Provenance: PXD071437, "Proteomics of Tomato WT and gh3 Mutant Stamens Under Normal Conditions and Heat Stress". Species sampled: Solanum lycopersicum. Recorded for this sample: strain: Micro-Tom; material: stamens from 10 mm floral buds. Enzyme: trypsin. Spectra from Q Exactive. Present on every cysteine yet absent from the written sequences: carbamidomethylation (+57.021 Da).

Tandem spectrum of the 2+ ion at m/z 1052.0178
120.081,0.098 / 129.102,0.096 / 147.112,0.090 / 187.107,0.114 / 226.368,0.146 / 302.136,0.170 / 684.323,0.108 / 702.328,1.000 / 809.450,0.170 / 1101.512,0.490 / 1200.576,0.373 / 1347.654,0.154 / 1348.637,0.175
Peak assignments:
y1	147.112
y6	702.328
y10	1101.512
y11	1200.576
y12	1347.654
b2	187.107
b3	302.136
y1-H2O	129.102
y6-H2O	684.323
imm. F	120.081
Rank 1: SVDVGANLFVGNLDPDVDEK (prob. 90%)
Mass error: +2.0 ppm
Share of listed intensity explained: 85%
Cleavages seen: 7 of 19
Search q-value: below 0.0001
Organism: Solanum lycopersicum
Observed mass: 2102.021 Da